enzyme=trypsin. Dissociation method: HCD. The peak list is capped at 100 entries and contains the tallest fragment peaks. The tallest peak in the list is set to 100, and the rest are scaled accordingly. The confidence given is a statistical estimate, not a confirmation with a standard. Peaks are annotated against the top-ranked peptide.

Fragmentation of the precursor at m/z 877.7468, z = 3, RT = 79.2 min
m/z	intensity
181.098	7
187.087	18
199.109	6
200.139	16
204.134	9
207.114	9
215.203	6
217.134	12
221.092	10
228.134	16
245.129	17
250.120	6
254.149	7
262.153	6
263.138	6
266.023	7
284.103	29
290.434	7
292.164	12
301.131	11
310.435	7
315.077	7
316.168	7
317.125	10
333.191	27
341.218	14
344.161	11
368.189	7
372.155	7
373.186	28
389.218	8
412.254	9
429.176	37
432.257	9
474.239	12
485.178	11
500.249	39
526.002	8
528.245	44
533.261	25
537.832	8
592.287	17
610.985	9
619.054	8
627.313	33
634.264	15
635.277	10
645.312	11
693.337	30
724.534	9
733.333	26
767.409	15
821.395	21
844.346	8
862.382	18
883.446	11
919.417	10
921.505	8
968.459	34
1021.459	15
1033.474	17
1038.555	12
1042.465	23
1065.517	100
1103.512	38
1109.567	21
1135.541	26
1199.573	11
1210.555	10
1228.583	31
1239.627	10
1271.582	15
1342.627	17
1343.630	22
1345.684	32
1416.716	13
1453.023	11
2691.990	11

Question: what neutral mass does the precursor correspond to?
Taking the proton mass 1.00728 off the m/z and then multiplying by 3 gives 2630.219 Da.

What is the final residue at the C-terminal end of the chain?
Lysine, symbol K.

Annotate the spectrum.
  333.191 y2
  432.257 y3
  592.287 y4
  693.337 y5
  821.395 y6
  968.459 y7
  1065.517 y8
  533.261 y8^2
  1228.583 y9
  1342.627 y10
  645.312 b6
  862.382 b8
  1103.512 b11
  316.168 y2-NH3
  1210.555 y9-H2O
  372.155 b3-H2O
  429.176 b4-H2O
  528.245 b5-H2O
  627.313 b6-H2O
  1271.582 b12-H2O
  199.109 a2
  217.134 internal-PF-CO
  221.092 internal-YG
  245.129 internal-PF
  301.131 internal-WN
  317.125 internal-VGC[+57.0215]
  373.186 internal-PFQ
  634.264 internal-PFQTC[+57.0215]
  733.333 internal-PFQTC[+57.0215]V
  1343.630 y10 iso1

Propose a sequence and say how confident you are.
EPYGVVGC[+57.0215]IGAWNYPFQTC[+57.0215]VWK
Certainty: 99%
Lower-ranked matches: none close

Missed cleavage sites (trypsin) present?
There are none.

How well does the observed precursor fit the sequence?
Since the calculated m/z is 877.7435, the error works out to +3.8 ppm.